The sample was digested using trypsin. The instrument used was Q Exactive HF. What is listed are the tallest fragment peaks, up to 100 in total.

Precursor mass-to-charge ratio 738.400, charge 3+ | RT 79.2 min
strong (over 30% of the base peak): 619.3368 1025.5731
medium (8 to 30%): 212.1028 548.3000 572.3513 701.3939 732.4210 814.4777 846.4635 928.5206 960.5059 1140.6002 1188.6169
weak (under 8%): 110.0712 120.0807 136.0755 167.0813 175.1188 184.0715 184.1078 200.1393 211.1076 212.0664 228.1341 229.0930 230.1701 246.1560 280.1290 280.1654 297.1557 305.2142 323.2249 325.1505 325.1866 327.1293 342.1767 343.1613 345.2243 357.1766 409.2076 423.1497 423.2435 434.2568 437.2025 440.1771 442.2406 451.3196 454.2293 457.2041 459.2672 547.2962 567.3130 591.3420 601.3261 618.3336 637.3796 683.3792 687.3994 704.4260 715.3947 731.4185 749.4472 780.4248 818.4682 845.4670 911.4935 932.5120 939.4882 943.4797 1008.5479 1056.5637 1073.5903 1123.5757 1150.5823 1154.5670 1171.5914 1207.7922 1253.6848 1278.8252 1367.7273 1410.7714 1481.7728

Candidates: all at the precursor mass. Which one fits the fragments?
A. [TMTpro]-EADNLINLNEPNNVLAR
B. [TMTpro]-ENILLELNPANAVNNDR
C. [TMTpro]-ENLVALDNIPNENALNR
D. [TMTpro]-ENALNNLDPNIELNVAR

Answer: D, [TMTpro]-ENALNNLDPNIELNVAR. Looking at matched b and y ions, we get 4 for A, 3 for B, 3 for C and 21 for D.

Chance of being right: 0.99
Peak labels:
| m/z | ion |
|---|---|
| 1025.5731 | y9 |
| 619.3368 | b3 |
| 732.4210 | b4 |
| 1140.6002 | y10 |
| 701.3939 | y6 |
| 960.5059 | b6 |
| 548.3000 | b2 |
| 846.4635 | b5 |
| 814.4777 | y7 |
| 928.5206 | y8 |
| 572.3513 | y5 |
| 212.1028 | int. PN |
| 1188.6169 | b8 |
| 943.4797 | b6-NH3 |
| 591.3420 | a3 |
| 1171.5914 | b8-NH3 |
| 1073.5903 | b7 |
| 228.1341 | int. LN |
| 1008.5479 | y9-NH3 |
| 175.1188 | y1 |
| 229.0930 | int. NN |
| 704.4260 | a4 |
| 434.2568 | b1 |
| 459.2672 | y4 |
| 1253.6848 | y11 |
| 911.4935 | y8-NH3 |
| 200.1393 | int. LN-CO |
| 246.1560 | y2 |
| 325.1866 | int. PNI |
| 454.2293 | int. PNIE |
| 342.1767 | int. LNN |
| 818.4682 | a5 |
| 683.3792 | y6-H2O |
| 345.2243 | y3 |
| 305.2142 | cleaved tag |
| 932.5120 | a6 |
| 1123.5757 | y10-NH3 |
| 601.3261 | b3-H2O |
| 442.2406 | y4-NH3 |
| 1367.7273 | y12 |
| 184.1078 | int. PN-CO |
| 1056.5637 | b7-NH3 |
| 327.1293 | int. DPN |
| 343.1613 | int. NLD |
| 457.2041 | int. NNLD |
| 567.3130 | int. PNIEL |
| 715.3947 | b4-NH3 |
| 1481.7728 | y13 |
| 357.1766 | int. NIE |